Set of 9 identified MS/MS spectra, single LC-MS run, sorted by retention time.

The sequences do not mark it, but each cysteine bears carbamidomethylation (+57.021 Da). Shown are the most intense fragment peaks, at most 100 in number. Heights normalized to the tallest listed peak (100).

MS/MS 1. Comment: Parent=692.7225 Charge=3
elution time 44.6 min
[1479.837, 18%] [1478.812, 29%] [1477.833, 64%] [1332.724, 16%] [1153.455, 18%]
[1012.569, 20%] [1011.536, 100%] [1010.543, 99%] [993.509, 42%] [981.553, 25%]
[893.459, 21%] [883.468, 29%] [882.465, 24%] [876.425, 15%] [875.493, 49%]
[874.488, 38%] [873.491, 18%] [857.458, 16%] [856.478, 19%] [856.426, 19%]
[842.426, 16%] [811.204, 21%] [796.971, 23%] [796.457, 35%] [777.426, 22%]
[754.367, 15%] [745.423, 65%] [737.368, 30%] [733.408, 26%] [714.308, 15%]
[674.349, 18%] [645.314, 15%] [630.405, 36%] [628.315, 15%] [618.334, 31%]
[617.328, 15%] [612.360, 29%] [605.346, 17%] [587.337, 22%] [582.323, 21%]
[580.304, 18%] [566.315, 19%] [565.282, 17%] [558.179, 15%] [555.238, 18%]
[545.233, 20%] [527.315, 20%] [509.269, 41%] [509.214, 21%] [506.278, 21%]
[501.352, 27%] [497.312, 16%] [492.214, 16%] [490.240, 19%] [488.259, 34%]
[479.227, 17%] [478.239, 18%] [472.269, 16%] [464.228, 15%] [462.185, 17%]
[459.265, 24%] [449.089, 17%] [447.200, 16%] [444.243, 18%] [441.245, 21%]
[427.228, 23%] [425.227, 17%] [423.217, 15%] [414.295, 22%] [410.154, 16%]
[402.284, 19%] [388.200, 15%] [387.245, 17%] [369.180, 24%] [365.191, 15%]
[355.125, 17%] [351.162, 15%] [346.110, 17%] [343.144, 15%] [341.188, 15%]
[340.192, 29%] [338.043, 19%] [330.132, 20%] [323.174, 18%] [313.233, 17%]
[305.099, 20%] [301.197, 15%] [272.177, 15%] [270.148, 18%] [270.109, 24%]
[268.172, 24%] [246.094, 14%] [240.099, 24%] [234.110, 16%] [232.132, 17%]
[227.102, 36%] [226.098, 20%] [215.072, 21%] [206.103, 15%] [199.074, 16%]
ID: VAESVIPEIKHQDEVRVK, 90%
Backbone bonds with an ion: 7 of 17
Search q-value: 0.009
Peak labels: 402.284 -> y3, 501.352 -> y4, 630.405 -> y5, 745.423 -> y6, 873.491 -> y7, 1010.543 -> y8, 1477.833 -> y12, 993.509 -> y8-NH3, 369.180 -> b4-H2O

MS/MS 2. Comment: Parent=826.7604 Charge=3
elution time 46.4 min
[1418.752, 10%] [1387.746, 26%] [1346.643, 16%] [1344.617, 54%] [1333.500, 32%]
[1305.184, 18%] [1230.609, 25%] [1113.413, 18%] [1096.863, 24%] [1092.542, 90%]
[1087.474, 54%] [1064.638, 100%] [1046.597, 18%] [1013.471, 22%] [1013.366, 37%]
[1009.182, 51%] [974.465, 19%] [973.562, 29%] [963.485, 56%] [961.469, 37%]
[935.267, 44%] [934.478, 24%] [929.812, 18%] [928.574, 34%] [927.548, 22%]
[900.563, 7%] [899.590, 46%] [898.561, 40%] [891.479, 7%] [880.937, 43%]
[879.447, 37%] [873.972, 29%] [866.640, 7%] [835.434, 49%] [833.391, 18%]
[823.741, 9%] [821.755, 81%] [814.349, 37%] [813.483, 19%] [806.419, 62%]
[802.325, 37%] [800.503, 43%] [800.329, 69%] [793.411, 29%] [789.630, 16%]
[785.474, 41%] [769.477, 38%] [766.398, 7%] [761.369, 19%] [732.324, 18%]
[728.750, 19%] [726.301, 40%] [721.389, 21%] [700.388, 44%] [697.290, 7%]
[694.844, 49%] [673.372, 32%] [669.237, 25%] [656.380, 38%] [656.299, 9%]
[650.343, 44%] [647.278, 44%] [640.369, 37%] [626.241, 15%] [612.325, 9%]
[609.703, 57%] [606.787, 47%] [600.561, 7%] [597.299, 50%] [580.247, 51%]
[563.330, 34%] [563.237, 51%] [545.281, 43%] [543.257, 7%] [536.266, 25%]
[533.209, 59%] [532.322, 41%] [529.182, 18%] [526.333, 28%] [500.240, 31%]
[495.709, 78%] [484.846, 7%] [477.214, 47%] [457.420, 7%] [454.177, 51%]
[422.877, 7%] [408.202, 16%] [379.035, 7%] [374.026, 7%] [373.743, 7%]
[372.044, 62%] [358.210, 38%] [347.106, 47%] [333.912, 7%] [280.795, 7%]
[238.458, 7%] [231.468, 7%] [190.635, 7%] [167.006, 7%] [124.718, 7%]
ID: AMDRILILHADHEQNASTSTVR, 90%
Backbone bonds with an ion: 8 of 21
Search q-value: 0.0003
Peak labels: 650.343 -> y6, 721.389 -> y7, 835.434 -> y8, 963.485 -> y9, 1092.542 -> y10, 1344.617 -> y12, 833.391 -> y15++, 700.388 -> b6, 813.483 -> b7, 879.447 -> b15++, 358.210 -> y3-NH3, 606.787 -> y11-NH3++, 880.937 -> y16-H2O++, 1046.597 -> b9-NH3, 785.474 -> a7

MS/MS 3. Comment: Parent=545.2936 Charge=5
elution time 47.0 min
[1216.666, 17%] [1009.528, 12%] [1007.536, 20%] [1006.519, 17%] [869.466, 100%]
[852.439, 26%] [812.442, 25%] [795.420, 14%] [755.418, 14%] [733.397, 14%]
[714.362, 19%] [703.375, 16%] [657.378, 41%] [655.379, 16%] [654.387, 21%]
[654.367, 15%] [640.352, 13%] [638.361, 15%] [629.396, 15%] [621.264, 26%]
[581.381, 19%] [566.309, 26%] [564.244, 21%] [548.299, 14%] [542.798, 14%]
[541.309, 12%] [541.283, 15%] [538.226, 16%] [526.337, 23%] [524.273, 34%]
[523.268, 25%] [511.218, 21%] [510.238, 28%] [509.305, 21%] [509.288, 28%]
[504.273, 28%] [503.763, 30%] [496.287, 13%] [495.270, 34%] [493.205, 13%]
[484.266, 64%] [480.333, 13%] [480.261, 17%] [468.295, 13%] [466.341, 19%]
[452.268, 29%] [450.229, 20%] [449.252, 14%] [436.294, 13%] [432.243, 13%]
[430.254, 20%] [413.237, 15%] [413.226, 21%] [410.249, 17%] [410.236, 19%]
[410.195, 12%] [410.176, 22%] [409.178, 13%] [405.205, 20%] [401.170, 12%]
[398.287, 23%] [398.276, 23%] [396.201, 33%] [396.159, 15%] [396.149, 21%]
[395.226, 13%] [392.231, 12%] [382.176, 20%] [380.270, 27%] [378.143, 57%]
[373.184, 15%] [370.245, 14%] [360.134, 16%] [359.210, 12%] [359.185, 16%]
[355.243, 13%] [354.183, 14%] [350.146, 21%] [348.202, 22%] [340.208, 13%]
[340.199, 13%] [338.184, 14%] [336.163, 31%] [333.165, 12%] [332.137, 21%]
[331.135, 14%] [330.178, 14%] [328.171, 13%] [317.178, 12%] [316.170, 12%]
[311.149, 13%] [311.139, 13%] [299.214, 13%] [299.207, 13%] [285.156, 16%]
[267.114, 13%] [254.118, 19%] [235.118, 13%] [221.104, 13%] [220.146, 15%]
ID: LGKVQMLAQAAEEHPLHGGTGIAHTR, 90%
Backbone bonds with an ion: 12 of 25
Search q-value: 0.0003
Peak labels: 413.226 -> y3, 484.266 -> y4, 654.367 -> y6, 755.418 -> y7, 812.442 -> y8, 869.466 -> y9, 1006.519 -> y10, 503.763 -> y10++, 1216.666 -> y12, 299.207 -> b3, 398.276 -> b4, 526.337 -> b5, 657.378 -> b6, 396.201 -> y3-NH3, 795.420 -> y8-NH3, 852.439 -> y9-NH3, 380.270 -> b4-H2O, 509.305 -> b5-NH3, 640.352 -> b6-NH3, 316.170 -> internal MLA, 348.202 -> internal HPL, 401.170 -> internal AAEE, 493.205 -> internal EEHP

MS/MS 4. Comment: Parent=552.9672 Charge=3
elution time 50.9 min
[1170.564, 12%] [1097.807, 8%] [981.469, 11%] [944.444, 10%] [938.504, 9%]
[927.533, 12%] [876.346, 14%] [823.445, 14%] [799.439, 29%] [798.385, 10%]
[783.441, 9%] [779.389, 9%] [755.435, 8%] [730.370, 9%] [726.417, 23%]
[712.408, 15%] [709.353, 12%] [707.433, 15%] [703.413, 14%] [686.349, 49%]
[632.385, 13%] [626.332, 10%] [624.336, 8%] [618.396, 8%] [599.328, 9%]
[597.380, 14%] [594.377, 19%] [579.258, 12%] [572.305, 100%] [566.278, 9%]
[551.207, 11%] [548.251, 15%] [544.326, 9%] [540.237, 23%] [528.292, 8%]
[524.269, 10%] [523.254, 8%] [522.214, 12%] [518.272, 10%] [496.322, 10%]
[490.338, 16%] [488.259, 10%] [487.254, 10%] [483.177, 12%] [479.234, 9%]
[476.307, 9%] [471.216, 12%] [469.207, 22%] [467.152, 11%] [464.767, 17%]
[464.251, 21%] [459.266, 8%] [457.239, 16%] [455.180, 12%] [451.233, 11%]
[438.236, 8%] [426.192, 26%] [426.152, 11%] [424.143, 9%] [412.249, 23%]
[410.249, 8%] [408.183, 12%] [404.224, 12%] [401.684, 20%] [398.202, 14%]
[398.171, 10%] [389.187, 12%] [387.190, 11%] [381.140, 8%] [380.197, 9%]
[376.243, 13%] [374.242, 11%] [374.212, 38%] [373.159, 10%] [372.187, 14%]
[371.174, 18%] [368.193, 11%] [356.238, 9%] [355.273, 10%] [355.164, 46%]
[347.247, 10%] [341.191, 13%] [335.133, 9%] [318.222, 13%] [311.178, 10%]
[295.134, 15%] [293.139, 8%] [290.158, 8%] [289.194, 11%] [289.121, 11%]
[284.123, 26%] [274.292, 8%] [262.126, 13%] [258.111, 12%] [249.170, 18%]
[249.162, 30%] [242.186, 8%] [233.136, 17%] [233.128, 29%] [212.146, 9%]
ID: MPQPYIKLNPADAAK, 90%
Backbone bonds with an ion: 6 of 14
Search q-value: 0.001
Peak labels: 289.194 -> y3, 404.224 -> y4, 572.305 -> y6, 686.349 -> y7, 799.439 -> y8, 927.533 -> y9, 730.370 -> b6, 387.190 -> y4-NH3, 457.239 -> y5-H2O

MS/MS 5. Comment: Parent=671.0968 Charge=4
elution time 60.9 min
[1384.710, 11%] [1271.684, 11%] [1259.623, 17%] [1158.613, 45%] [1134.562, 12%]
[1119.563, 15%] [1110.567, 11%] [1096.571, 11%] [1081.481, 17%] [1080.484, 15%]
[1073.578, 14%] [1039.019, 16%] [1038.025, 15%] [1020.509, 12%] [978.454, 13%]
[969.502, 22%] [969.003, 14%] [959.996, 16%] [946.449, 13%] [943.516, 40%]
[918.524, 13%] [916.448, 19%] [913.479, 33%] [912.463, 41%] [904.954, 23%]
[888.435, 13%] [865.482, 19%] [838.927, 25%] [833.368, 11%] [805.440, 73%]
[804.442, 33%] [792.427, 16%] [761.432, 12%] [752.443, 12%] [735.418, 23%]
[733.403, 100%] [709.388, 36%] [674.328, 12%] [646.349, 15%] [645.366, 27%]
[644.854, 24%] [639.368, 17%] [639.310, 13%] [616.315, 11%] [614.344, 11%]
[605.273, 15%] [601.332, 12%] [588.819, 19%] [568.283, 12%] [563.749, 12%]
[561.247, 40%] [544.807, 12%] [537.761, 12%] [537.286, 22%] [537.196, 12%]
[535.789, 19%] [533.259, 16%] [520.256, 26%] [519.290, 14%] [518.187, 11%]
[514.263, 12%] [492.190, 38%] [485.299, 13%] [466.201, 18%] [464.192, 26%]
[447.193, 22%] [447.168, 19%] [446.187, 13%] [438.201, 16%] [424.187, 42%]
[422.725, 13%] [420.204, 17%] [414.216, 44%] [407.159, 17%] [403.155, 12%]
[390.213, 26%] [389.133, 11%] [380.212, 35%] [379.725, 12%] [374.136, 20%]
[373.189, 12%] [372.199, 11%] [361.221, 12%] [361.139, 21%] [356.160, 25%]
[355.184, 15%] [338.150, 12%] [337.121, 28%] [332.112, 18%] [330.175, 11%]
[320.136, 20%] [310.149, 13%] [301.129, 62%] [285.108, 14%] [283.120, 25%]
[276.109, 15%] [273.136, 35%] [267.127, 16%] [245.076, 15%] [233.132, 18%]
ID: IAPYYHLFGSDELSQRAPVFQSR, 90%
Backbone bonds with an ion: 9 of 22
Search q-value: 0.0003
Peak labels: 390.213 -> y3, 537.286 -> y4, 733.403 -> y6, 804.442 -> y7, 544.807 -> y9++, 709.388 -> y12++, 838.927 -> y15++, 912.463 -> y16++, 969.003 -> y17++, 373.189 -> b6++, 372.199 -> y3-H2O, 520.256 -> y4-NH3, 943.516 -> y8-NH3, 1158.613 -> y10-NH3, 1271.684 -> y11-NH3, 959.996 -> y17-H2O++, 332.112 -> internal SDE, 389.133 -> internal GSDE, 407.159 -> internal FGSD, 414.216 -> internal YHL, 424.187 -> internal PYY, 464.192 -> internal YYH, 561.247 -> internal PYYH, 969.502 -> y17++ isotope

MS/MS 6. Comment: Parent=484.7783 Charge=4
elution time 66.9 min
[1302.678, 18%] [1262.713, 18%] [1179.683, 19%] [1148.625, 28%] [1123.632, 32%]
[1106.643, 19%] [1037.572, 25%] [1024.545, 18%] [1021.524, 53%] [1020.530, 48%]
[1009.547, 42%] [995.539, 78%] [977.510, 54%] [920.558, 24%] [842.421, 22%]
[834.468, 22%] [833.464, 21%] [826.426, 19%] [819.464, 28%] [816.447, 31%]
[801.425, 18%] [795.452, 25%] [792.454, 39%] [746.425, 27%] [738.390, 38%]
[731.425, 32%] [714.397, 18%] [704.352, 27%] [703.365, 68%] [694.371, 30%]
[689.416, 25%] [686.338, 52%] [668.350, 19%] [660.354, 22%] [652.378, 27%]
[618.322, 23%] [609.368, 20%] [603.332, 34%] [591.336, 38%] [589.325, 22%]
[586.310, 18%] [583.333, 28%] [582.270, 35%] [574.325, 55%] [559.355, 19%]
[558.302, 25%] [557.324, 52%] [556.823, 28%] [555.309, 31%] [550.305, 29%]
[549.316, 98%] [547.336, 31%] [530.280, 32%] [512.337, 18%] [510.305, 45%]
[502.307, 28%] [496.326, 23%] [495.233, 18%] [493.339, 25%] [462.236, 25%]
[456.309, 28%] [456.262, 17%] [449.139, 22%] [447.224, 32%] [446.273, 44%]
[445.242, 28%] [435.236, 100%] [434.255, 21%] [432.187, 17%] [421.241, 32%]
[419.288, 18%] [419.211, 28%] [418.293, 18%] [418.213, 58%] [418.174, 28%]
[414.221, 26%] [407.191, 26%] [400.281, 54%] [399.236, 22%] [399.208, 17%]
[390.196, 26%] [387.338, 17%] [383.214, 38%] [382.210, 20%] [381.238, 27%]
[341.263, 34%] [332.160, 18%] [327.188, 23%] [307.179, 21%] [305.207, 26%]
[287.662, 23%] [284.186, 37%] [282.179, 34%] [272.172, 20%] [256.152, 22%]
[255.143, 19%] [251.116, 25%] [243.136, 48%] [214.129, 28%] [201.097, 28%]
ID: YALPNVIKGFIERYPR, 99%
Backbone bonds with an ion: 6 of 15
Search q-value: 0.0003
Peak labels: 272.172 -> y2, 435.236 -> y3, 591.336 -> y4, 833.464 -> y6, 583.333 -> y9++, 746.425 -> y12++, 445.242 -> b4, 255.143 -> y2-NH3, 418.213 -> y3-NH3, 287.662 -> y4-NH3++, 1020.530 -> y8-NH3, 1148.625 -> y9-NH3, 574.325 -> y9-H2O++, 399.236 -> internal IER, 446.273 -> internal IKGF, 447.224 -> internal GFIE, 609.368 -> internal PNVIKG, 834.468 -> y6 isotope, 1021.524 -> y8-NH3 isotope

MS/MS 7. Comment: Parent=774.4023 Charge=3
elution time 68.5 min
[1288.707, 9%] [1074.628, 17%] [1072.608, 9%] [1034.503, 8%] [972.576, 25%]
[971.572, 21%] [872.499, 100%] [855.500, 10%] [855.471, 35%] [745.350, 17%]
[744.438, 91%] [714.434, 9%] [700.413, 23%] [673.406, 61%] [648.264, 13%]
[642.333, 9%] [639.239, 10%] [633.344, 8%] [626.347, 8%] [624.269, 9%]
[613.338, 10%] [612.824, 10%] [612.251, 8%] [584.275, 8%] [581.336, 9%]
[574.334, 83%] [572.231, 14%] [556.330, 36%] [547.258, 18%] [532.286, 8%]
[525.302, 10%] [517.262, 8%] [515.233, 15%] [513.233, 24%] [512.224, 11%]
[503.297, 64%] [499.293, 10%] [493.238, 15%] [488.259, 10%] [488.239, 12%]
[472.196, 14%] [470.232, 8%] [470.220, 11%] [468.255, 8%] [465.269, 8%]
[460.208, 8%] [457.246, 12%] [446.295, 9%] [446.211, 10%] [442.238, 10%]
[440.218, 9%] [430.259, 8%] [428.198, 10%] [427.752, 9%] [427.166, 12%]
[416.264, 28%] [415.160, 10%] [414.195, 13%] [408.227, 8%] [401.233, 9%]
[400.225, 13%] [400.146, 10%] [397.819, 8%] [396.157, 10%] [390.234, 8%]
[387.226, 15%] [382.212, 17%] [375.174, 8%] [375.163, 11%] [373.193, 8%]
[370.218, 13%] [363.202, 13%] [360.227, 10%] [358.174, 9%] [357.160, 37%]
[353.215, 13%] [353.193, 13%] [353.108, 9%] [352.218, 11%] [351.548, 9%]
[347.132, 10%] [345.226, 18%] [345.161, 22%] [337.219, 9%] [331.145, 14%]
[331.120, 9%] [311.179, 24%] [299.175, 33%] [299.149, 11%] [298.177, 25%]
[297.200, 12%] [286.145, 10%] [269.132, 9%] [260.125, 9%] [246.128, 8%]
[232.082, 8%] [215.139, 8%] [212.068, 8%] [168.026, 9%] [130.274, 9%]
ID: TTLACLTSADNTTVQAVASAIGR, 99%
Backbone bonds with an ion: 12 of 22
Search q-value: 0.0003
Peak labels: 345.226 -> y3, 416.264 -> y4, 503.297 -> y5, 574.334 -> y6, 673.406 -> y7, 744.438 -> y8, 872.499 -> y9, 971.572 -> y10, 1072.608 -> y11, 387.226 -> b4, 547.258 -> b5, 1034.503 -> b10, 556.330 -> y6-H2O, 855.471 -> y9-NH3, 427.752 -> y9-H2O++, 298.177 -> b3-H2O, 642.333 -> b6-H2O, 260.125 -> internal TSA, 299.175 -> internal VQA, 345.161 -> internal LAC, 357.160 -> internal CLT-H2O, 375.174 -> internal CLT, 400.225 -> internal TVQA, 446.211 -> internal TLAC, 972.576 -> y10 isotope

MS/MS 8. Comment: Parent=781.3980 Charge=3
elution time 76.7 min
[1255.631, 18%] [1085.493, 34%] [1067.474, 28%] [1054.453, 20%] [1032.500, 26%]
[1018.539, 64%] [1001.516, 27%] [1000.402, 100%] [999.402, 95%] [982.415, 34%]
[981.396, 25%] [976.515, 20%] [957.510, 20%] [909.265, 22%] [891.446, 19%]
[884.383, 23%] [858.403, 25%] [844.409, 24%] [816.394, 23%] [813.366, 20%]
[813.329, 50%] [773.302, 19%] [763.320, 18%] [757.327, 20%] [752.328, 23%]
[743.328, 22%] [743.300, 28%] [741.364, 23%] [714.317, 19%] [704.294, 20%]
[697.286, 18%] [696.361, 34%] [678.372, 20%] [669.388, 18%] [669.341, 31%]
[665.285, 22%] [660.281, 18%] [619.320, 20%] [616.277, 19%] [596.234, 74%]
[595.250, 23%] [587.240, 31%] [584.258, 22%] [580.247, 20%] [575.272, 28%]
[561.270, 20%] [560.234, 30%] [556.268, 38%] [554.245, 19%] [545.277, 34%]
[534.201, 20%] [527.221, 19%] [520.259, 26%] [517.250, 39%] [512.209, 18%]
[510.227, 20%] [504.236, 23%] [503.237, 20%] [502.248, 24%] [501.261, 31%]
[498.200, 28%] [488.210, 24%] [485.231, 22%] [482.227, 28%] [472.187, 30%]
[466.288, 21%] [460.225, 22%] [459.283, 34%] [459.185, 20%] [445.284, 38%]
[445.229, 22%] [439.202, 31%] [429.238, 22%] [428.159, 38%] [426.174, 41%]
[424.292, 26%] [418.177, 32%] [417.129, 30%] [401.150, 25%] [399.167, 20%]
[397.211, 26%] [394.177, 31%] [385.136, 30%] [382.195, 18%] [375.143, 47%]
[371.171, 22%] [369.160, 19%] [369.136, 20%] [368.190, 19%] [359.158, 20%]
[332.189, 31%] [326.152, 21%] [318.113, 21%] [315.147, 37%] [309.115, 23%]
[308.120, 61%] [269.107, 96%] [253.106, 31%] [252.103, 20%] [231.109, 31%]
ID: HMGWTEAADLIVKGMEGAINAK, 90%
Backbone bonds with an ion: 8 of 21
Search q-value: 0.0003
Peak labels: 332.189 -> y3, 445.284 -> y4, 1018.539 -> y10, 269.107 -> b2, 512.209 -> b4, 813.329 -> b7, 884.383 -> b8, 999.402 -> b9, 816.394 -> y8-NH3, 1001.516 -> y10-NH3, 501.261 -> y10-NH3++, 308.120 -> b3-H2O, 595.250 -> b5-H2O, 981.396 -> b9-H2O, 318.113 -> internal GME, 1000.402 -> b9 isotope

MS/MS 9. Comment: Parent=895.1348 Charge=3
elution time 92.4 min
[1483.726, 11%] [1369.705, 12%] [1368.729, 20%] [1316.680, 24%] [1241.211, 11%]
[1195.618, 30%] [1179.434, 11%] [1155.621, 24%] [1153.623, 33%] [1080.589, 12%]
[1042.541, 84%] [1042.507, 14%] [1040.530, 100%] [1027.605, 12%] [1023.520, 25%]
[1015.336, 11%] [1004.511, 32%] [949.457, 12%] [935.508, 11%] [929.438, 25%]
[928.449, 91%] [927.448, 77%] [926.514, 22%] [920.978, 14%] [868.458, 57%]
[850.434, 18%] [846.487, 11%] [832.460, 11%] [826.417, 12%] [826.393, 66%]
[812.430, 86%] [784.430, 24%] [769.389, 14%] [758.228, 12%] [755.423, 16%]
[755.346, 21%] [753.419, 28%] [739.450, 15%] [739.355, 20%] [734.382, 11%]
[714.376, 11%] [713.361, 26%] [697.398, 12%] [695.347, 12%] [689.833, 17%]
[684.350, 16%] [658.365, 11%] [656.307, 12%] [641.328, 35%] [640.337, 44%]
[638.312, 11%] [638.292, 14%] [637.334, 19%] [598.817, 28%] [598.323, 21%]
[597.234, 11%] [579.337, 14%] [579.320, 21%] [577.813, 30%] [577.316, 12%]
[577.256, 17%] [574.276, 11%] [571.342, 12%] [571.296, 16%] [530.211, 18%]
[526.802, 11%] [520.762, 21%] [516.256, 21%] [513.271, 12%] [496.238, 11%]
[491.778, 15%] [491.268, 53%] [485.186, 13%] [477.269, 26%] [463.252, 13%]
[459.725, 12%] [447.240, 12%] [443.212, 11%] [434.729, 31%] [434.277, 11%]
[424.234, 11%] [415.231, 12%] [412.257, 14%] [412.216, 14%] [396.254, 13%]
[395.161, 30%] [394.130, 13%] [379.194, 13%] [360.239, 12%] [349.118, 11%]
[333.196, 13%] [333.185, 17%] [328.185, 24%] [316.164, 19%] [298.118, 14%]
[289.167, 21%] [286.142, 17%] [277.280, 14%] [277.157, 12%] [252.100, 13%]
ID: TAPGEKEVIDLVDYLLTSCFVTGR, 90%
Backbone bonds with an ion: 10 of 23
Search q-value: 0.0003
Peak labels: 333.185 -> y3, 579.320 -> y5, 739.355 -> y6, 826.393 -> y7, 927.448 -> y8, 1316.680 -> y11, 812.430 -> b8, 463.252 -> b9++, 1040.530 -> b10, 520.762 -> b10++, 1153.623 -> b11, 577.316 -> b11++, 684.350 -> b13++, 316.164 -> y3-NH3, 415.231 -> y4-NH3, 695.347 -> b7-H2O, 920.978 -> b17-NH3++, 328.185 -> internal VID, 349.118 -> internal TSC, 443.212 -> internal DLVD, 640.337 -> internal PGEKEV, 928.449 -> y8 isotope

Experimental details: Proteins were proteolysed with trypsin.